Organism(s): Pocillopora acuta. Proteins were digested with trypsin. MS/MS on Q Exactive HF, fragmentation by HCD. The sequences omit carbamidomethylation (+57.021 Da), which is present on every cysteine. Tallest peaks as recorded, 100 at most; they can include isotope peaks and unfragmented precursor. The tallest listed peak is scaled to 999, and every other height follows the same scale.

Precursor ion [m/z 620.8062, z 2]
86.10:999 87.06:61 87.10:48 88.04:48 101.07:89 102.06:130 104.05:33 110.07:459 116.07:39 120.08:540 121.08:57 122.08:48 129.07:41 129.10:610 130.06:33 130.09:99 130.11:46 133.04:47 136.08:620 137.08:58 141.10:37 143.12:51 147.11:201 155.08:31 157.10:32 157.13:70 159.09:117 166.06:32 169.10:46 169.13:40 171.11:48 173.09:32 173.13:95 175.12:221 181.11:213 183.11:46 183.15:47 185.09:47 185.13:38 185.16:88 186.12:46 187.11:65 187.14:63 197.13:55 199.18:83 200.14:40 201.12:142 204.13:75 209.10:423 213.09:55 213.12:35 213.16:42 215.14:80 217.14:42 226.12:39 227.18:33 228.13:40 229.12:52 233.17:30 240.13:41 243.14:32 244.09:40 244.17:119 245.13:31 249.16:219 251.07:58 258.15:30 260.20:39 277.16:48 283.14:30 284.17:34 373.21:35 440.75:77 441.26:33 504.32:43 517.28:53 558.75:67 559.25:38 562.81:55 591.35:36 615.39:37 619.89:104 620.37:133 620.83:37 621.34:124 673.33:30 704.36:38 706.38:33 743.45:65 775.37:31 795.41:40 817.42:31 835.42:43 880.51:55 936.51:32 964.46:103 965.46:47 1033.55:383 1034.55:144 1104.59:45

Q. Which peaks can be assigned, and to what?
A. imm L/I at 86.10; imm L/I iso1 at 87.10; imm D at 88.04; imm E at 102.06; imm F at 120.08; imm F iso1 at 121.08; y1-H2O at 129.10; y1-NH3 at 130.09; y1-H2O iso1 at 130.11; imm Y at 136.08; imm Y iso1 at 137.08; y1 at 147.11; a2 at 249.16; y2 at 260.20; b2 at 277.16; y4 at 504.32; y5 at 591.35; y6 at 706.38; y7 at 835.42; y8 at 964.46; y8 iso1 at 965.46

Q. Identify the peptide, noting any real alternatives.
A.
* YLEEDSPFLK (prob. 99%)

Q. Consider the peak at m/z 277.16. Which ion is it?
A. You are looking at b2 at m/z 277.16, which corresponds to the first 2 residues (YL), charge 1+.

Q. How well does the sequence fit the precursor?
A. Theoretical m/z 620.8084; mass error -3.6 ppm.

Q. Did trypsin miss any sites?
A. None were missed.